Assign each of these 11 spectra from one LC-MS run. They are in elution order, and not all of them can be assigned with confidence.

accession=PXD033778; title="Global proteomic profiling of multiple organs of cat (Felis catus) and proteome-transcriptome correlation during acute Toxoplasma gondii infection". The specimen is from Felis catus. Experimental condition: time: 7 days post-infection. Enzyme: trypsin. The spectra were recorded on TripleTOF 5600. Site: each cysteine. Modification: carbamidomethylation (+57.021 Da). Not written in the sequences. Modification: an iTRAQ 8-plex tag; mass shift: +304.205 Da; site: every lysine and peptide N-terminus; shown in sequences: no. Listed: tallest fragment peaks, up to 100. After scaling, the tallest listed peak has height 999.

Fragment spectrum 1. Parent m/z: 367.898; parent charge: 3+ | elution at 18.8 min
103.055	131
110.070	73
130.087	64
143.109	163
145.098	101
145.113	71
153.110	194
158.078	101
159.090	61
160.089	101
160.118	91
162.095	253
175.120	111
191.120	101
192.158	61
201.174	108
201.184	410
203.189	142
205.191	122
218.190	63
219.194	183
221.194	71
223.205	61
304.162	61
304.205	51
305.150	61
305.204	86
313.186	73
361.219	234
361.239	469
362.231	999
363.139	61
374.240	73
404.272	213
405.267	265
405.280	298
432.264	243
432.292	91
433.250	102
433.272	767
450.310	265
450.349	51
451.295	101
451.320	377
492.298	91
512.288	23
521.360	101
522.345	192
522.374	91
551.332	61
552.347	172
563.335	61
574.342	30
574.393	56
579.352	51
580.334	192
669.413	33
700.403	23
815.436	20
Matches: unidentified

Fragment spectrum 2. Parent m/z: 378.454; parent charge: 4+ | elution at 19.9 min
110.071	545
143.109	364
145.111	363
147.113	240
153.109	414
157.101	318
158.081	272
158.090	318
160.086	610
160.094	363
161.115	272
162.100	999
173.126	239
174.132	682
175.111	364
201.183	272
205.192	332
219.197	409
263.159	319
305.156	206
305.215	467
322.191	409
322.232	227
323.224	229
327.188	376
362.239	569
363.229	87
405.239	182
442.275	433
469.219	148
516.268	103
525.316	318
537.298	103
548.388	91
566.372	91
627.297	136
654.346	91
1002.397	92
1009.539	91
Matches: no confident match

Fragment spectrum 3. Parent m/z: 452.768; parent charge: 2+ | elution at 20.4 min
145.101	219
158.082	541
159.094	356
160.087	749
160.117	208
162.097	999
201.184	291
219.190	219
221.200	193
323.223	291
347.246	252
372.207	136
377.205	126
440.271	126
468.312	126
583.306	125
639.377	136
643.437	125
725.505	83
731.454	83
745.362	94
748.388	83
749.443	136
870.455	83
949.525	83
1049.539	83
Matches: unknown

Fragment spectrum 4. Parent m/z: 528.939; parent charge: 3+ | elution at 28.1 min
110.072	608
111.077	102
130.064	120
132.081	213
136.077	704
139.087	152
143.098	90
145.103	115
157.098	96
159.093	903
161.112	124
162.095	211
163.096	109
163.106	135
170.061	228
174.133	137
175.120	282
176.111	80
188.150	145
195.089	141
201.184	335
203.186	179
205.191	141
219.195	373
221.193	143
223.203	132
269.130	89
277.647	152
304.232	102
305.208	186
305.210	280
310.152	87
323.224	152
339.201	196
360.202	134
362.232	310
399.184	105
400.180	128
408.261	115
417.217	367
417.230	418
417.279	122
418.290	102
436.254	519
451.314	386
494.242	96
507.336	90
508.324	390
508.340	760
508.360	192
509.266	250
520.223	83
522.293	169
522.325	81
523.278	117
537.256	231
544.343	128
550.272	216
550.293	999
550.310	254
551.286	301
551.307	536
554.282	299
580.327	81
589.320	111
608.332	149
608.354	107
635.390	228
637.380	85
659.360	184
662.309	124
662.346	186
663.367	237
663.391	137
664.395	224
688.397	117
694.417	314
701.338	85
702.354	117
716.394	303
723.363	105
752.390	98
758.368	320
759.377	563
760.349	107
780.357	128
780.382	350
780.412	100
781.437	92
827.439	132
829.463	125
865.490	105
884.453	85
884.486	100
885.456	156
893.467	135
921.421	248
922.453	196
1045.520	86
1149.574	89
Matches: unidentified

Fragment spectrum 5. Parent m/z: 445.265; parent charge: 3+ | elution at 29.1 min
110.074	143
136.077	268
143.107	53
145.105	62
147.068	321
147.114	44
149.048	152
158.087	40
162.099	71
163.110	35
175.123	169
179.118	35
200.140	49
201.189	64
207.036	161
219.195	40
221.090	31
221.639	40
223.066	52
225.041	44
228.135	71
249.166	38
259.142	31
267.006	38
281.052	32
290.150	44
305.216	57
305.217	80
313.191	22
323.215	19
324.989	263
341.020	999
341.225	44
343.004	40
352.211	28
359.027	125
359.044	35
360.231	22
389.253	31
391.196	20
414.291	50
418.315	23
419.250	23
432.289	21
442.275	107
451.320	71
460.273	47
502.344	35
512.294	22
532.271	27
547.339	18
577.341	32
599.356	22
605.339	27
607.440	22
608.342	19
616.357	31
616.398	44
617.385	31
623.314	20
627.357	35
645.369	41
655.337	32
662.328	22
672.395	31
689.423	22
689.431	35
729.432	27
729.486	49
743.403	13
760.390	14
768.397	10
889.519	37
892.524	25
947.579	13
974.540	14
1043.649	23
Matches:
* HYINLITR (0.35)
Explained peaks: {"175.12": "y1", "389.25": "y3", "502.34": "y4", "892.52": "y7", "442.28": "b1", "221.64": "b1++", "605.34": "b2", "259.14": "y2-NH3", "599.36": "y5-NH3", "577.34": "a2", "110.07": "imm(H)", "136.08": "imm(Y)", "305.22": "whole tag"}

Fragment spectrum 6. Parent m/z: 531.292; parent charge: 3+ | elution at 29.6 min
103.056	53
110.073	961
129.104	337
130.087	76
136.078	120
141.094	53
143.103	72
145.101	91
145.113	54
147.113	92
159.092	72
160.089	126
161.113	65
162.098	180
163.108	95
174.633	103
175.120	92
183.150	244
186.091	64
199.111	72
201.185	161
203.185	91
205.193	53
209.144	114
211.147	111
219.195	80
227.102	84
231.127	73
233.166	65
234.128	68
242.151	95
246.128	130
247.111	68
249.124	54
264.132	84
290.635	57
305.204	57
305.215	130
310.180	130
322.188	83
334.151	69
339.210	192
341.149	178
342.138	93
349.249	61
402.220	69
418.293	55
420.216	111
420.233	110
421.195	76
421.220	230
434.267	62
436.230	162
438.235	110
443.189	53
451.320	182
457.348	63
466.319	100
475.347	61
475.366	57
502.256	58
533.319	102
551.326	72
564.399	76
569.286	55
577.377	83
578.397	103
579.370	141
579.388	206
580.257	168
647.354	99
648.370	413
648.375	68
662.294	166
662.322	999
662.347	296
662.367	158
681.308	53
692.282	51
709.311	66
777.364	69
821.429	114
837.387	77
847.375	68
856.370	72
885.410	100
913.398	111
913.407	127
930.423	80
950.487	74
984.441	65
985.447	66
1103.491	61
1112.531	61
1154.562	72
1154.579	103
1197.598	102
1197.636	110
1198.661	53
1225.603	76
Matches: unassigned

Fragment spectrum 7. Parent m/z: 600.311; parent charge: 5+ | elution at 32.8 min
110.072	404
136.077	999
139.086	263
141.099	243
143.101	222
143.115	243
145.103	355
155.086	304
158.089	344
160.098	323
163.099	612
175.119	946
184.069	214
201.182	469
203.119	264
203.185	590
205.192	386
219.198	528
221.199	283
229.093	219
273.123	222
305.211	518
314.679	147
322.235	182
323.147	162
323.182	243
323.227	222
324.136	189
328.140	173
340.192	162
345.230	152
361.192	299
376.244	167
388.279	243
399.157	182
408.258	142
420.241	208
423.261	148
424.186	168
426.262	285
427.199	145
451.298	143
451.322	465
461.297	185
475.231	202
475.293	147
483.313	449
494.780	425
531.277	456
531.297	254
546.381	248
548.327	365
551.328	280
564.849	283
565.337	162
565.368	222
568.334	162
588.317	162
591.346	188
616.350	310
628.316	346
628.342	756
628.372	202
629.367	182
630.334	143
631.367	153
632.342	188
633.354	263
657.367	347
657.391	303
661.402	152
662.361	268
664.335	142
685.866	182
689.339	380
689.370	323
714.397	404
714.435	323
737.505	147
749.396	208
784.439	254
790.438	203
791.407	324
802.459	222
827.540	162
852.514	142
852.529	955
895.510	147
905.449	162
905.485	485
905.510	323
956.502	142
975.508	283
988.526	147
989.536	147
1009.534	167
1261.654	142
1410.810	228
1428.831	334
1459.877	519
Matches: not identified

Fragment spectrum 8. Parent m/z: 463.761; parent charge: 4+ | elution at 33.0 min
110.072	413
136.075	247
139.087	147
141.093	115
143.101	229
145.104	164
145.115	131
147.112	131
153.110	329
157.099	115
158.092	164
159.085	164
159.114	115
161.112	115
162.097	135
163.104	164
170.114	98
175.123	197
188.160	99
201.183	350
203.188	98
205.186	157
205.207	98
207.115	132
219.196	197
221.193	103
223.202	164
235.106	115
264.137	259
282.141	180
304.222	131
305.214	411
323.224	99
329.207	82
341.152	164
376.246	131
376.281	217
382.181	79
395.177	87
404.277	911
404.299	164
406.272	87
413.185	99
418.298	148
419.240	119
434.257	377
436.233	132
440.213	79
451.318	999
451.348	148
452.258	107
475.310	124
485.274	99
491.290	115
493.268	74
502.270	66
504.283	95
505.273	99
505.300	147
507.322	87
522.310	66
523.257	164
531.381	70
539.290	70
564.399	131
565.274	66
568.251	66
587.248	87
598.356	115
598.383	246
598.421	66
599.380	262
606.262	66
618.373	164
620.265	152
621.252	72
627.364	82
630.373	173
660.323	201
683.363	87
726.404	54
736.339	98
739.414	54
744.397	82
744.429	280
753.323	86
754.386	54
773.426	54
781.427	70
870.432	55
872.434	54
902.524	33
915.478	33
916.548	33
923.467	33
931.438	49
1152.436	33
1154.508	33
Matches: not identified

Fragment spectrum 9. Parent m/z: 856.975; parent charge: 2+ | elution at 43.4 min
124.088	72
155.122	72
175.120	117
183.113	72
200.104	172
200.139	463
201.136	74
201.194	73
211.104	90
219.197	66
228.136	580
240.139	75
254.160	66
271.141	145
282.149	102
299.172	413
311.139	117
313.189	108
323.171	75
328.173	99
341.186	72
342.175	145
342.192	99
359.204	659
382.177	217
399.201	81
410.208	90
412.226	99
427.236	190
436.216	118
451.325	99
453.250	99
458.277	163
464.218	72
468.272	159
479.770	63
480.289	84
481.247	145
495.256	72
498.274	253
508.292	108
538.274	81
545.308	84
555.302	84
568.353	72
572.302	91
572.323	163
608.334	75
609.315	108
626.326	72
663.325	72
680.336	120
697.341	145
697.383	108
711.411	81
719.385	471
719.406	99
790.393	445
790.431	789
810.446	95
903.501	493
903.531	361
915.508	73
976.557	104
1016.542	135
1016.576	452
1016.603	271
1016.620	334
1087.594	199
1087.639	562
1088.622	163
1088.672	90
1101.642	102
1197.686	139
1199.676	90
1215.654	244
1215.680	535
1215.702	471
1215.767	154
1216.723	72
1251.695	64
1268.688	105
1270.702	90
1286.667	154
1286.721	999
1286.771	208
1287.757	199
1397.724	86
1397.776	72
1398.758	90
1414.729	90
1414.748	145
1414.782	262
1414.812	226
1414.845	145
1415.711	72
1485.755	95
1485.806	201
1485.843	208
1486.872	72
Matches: unknown

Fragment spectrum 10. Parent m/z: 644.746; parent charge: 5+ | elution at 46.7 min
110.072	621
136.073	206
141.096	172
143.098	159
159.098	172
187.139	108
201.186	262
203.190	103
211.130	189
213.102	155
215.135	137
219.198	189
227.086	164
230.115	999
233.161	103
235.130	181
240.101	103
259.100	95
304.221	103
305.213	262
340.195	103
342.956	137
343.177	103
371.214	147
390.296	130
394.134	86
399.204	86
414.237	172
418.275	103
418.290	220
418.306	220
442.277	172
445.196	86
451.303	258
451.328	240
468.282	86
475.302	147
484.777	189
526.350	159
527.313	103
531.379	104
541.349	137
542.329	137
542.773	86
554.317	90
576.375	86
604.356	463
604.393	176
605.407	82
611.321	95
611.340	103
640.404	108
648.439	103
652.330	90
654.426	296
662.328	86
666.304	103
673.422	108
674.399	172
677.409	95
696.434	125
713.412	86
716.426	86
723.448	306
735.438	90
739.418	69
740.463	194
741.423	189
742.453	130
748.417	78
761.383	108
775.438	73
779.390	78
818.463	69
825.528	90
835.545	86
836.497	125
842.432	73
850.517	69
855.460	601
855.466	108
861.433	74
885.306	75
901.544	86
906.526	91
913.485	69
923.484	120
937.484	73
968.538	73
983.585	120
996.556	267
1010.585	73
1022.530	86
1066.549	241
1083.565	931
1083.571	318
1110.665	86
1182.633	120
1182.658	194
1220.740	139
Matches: not identified

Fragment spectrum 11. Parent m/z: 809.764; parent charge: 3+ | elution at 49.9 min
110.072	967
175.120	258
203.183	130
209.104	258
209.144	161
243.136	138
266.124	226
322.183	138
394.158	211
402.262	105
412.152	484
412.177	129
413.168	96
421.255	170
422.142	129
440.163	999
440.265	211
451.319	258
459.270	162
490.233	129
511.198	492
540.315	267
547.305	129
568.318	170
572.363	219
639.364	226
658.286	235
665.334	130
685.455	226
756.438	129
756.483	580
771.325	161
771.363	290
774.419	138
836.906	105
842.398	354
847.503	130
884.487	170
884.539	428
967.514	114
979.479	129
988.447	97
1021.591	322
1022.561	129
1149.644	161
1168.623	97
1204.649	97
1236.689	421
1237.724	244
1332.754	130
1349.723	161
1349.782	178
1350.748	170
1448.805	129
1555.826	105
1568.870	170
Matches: unidentified